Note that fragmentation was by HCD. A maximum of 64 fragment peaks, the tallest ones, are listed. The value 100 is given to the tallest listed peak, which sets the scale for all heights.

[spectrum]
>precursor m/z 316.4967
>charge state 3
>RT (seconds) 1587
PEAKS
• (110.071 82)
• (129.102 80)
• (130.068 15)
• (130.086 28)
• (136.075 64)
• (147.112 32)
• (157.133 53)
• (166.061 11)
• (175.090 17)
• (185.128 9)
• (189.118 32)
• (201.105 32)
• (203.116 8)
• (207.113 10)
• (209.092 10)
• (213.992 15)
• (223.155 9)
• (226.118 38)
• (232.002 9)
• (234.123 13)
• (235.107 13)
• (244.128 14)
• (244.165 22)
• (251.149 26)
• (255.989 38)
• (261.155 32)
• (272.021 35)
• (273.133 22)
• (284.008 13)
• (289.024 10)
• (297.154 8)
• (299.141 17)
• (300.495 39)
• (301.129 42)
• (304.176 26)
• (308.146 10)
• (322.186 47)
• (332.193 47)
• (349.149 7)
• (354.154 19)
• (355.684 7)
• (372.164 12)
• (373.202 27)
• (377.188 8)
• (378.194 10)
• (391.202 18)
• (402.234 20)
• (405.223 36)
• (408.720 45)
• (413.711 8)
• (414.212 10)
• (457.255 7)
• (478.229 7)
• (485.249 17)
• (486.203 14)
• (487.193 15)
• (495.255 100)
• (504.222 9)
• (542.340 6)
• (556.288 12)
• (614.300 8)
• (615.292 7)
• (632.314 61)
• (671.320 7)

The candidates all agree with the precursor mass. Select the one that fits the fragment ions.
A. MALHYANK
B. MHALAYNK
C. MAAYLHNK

Candidate A: MALHYANK. b and y ion matches: 7 for A, 4 for B and 4 for C.

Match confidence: almost certain
Fragment matches:
  495.255 y4+
  110.071 imm(H)
  129.102 y1-H2O+
  136.075 imm(Y)
  632.314 y5+
  322.186 internal-ALH
  332.193 y3+
  408.720 y7++
  147.112 y1+
  261.155 y2+
  130.086 y1-NH3+
  373.202 y6++
  175.090 a2+
  485.249 internal-ALHY
  244.128 y2-NH3+
  372.164 internal-HYA
  308.146 y5-NH3++
  414.212 internal-LHY
  615.292 y5-NH3+
  349.149 internal-YAN
  478.229 y4-NH3+